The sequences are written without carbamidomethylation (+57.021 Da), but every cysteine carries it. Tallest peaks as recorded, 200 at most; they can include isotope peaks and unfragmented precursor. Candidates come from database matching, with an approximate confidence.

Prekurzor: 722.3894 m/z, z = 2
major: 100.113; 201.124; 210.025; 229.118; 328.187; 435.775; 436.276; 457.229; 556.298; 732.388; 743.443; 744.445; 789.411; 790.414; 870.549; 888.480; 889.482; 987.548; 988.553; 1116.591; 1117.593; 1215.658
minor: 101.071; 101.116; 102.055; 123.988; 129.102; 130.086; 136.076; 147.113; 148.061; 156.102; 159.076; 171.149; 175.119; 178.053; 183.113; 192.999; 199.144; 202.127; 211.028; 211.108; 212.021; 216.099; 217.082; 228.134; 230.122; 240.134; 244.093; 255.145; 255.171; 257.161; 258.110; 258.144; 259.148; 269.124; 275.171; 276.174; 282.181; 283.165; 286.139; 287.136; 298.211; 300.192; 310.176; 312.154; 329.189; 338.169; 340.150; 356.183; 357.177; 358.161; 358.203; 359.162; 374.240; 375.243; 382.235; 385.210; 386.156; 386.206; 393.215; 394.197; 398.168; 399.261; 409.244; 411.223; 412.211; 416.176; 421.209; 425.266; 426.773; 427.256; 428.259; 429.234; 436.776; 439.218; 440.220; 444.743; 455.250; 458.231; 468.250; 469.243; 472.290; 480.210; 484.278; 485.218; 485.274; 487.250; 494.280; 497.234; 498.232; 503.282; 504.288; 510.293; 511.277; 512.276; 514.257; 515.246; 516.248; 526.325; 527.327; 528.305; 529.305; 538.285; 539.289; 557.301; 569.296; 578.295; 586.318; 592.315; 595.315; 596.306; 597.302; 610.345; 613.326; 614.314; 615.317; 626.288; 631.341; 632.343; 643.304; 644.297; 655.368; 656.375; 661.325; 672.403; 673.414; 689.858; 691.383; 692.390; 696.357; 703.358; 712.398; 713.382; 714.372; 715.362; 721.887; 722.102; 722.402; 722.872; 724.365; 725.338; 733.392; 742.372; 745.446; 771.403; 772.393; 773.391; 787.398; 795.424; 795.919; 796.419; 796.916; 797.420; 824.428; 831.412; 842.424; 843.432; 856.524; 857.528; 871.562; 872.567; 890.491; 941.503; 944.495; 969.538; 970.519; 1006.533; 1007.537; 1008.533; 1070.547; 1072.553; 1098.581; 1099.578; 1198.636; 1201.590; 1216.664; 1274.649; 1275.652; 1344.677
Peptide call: VEVEVVGTQEVQK
Posterior probability: 99%
Modified residues: none | Calculated monoisotopic mass: 1442.7617 Da | Precursor mass error: +1.8 ppm | Matched intensity: 67% | Backbone bonds with an ion: 11 of 12 | Source protein: OmpA family protein (C7S16_1638, A0AAW9CX88) | Observed mass: 1442.764 Da | Order not fixed by the main ion series: V1-E2
Ion assignments: y1 +K 147.113; y2 +Q 275.171; y3 +V 374.240; y4 +E 503.282; y5 +Q 631.341; y6 +T 732.388; y7 +G 789.411; y8 +V 888.480; y8++ 444.743; y9 +V 987.548; y9++ 494.280; y10 +E 1116.591; y11 +V 1215.658; b2 +VE 229.118; b3 +V 328.187; b4 +E 457.229; b5 +V 556.298; b6 +V 655.368; b9 +GTQ 941.503; b10 +E 1070.547; y1-H2O 129.102; y1-NH3 130.086; y2-H2O 257.161; y2-NH3 258.144; y4-H2O 485.274; y5-H2O 613.326; y5-NH3 614.314; y6-H2O 714.372; y6-NH3 715.362; y7-H2O 771.403; y7-H2O++ 386.206; y9-H2O 969.538; y9-NH3 970.519; y10-H2O 1098.581; y11-NH3 1198.636; b2-H2O 211.108; b3-H2O 310.176; b4-H2O 439.218; b5-H2O 538.285; b8-H2O 795.424; a2 201.124; a3 300.192; a4 429.234; a5 528.305; parent-H2O++ 713.382; internal-GT 159.076; internal-VV-CO 171.149; internal-VV 199.144; internal-VQ 228.134; internal-QE 258.110; internal-GTQ-H2O 269.124; internal-GTQ 287.136; internal-EVE-H2O 340.150; internal-QEV 357.177; internal-EVE 358.161; internal-EVVG 385.210; internal-GTQE 416.176; internal-VEVV 427.256; immonium Q 101.071; immonium E 102.055; a2 M+1 202.127; b2 M+1 230.122; y2-NH3 M+1 259.148; y2 M+1 276.174; b3 M+1 329.189; internal-EVE M+1 359.162; y3 M+1 375.243; internal-VEVV M+1 428.259; b4-H2O M+1 440.220; b4 M+1 458.231; y4 M+1 504.288; a5 M+1 529.305; b5-H2O M+1 539.289; b5 M+1 557.301; y5-NH3 M+1 615.317; y5 M+1 632.343; b6 M+1 656.375; y6 M+1 733.392; y7 M+1 790.414; y8 M+1 889.482; y8 M+2 890.491; y9 M+1 988.553; y10-H2O M+1 1099.578; y10 M+1 1117.593; y11 M+1 1216.664

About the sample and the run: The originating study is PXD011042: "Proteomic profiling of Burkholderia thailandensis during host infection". The study's record names Homo sapiens and Burkholderia thailandensis. The study applies BONCAT labelling (azidonorleucine incorporated through an engineered methionyl-tRNA synthetase, then biotin click chemistry and streptavidin enrichment) to Burkholderia thailandensis. It profiles the bacterial proteome during infection of A549 human lung epithelial cells and compares it with bacterial monoculture in LB. Input lysates and enriched eluates were analysed, with three biological replicates per condition for the quantitative comparison. Experimental condition: extract: total lysate (input); fraction: gel band 10. Digestion of the proteins employed trypsin. Spectra from Q Exactive.